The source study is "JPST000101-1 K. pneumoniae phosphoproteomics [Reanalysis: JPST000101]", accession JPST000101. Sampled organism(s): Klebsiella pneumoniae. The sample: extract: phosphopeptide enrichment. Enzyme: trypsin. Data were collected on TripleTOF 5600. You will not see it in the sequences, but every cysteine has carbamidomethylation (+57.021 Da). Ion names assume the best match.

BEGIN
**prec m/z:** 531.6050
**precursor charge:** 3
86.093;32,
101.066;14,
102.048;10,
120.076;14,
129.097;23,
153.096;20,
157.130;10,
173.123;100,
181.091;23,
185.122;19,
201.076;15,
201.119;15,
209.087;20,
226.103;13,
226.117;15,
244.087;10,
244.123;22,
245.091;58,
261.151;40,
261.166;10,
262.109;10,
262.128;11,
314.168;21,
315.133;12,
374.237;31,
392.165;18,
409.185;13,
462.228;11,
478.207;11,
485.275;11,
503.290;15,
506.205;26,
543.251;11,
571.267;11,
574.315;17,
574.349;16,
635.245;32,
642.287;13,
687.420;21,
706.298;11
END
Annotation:
261.151 y(2)
374.237 y(3)
485.275 y(4)-18
503.290 y(4)
574.315 y(5)
ID: TVPM(ox)FNEALAELNK [good, 90%]
Molecular formula: C70H113N17O23S
Theoretical neutral mass: 1591.7916 Da
Precursor mass error: +1.0 ppm
Share of listed intensity explained: 14%
Bond coverage: 4 of 13
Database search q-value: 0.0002
From protein: Small ribosomal subunit protein uS2 (rpsB, A6T4X1)
Residues whose order the peaks leave open: T1-L9, N13-K14